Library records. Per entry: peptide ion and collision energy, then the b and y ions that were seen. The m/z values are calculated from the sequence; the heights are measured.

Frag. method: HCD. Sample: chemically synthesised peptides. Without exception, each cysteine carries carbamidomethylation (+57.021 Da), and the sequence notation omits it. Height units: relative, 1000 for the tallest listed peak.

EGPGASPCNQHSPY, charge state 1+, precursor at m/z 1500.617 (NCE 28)
503.2249;70 = y4
631.2834;30 = y5
745.3264;50 = y6
870.3411;40 = b9
998.3996;140 = b10
1002.4098;520 = y8
1089.4418;240 = y9
1135.4585;450 = b11
1160.4789;40 = y10
1217.5004;30 = y11
1222.4906;1000 = b12
1314.5531;200 = y12
1371.5746;120 = y13

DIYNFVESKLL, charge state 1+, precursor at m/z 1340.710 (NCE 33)
229.1183;410 = b2
245.1860;50 = y2
373.2809;190 = y3
392.1816;290 = b3
460.3130;200 = y4
506.2245;740 = b4
653.2930;1000 = b5
688.4240;60 = y6
752.3614;170 = b6
835.4924;20 = y7
881.4039;40 = b7
949.5353;20 = y8
968.4360;40 = b8
1096.5310;20 = b9
1209.6150;50 = b10

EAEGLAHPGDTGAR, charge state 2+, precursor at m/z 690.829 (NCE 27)
175.1190;30 = y1
201.0870;30 = b2
303.1775;10 = y3
330.1296;20 = b3
387.1510;30 = b4
404.2252;270 = y4
405.6963;90 = y8++
441.2148;50 = y9++
497.7569;30 = y10++
500.2351;60 = b5
519.2521;10 = y5
526.2676;230 = y11++
571.2722;90 = b6
576.2736;30 = y6
590.7889;120 = y12++
626.3074;110 = y13++
673.3264;1000 = y7
708.3311;400 = b7
805.3839;10 = b8
810.3853;350 = y8
881.4224;260 = y9
977.4323;170 = b10
994.5065;20 = y10
1051.5280;50 = y11
1180.5706;10 = y12
1206.5386;20 = b13

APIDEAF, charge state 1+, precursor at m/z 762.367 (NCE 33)
166.0863;90 = y1
169.0972;850 = b2
237.1234;160 = y2
282.1812;220 = b3
397.2082;720 = b4
526.2507;1000 = b5
597.2878;280 = b6
691.3297;210 = y6

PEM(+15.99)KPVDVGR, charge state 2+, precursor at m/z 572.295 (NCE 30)
175.1190;105 = y1
227.1026;233 = b2
232.1404;47 = y2
331.2088;384 = y3
374.1380;221 = b3
446.2358;47 = y4
459.2473;279 = y8++
502.2330;128 = b4
523.7686;81 = y9++
545.3042;12 = y5
642.3569;1000 = y6
770.4519;174 = y7
813.3811;105 = b7
917.4873;93 = y8
969.4710;35 = b9
1046.5299;35 = y9

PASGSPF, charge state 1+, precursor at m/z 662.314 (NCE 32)
166.0863;40 = y1
169.0972;250 = b2
256.1292;220 = b3
263.1390;1000 = y2
313.1506;130 = b4
350.1711;120 = y3
400.1827;570 = b5
497.2354;80 = b6

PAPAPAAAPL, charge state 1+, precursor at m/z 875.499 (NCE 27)
169.0972;40 = b2
229.1547;40 = y2
266.1499;30 = b3
300.1918;10 = y3
337.1870;260 = b4
434.2398;30 = b5
505.2769;90 = b6
539.3188;350 = y6
576.3140;250 = b7
610.3559;10 = y7
647.3511;1000 = b8
707.4086;320 = y8
744.4039;30 = b9
778.4457;30 = y9

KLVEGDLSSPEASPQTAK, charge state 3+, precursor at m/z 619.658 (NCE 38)
147.1128;120 = y1
218.1499;100 = y2
242.1863;50 = b2
272.6581;60 = y5++
319.1976;310 = y3
341.2547;120 = b3
416.2140;30 = y8++
447.2562;80 = y4
464.7404;460 = y9++
470.2973;80 = b4
527.3188;70 = b5
544.3090;1000 = y5
631.3409;450 = y6
642.3457;580 = b6
702.3781;780 = y7
755.4298;200 = b7
831.4207;540 = y8
842.4618;100 = b8
928.4734;400 = y9
929.4938;270 = b9
1015.5055;30 = y10
1102.5375;20 = y11
1155.5892;20 = b11

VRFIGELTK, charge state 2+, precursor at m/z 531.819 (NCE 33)
147.1128;390 = y1
248.1605;370 = y2
256.1768;40 = b2
351.7003;30 = b6++
361.2445;90 = y3
403.2452;30 = b3
482.2847;10 = y8++
516.3293;70 = b4
547.3086;50 = y5
573.3508;80 = b5
660.3926;20 = y6
702.3933;1000 = b6
807.4611;80 = y7
815.4774;470 = b7
916.5251;230 = b8

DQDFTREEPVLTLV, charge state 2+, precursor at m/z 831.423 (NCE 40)
118.0863;50 = y1
231.1703;480 = y2
244.0928;460 = b2
332.2180;40 = y3
359.1198;410 = b3
446.6934;20 = b7++
506.1881;50 = b4
511.2147;130 = b8++
559.7411;200 = b9++
607.2358;40 = b5
609.2753;40 = b10++
763.3369;130 = b6
892.3795;160 = b7
1021.4221;1000 = b8
1118.4749;50 = b9
1156.6572;20 = y10
1217.5433;430 = b10
1330.6273;90 = b11
1431.6750;20 = b12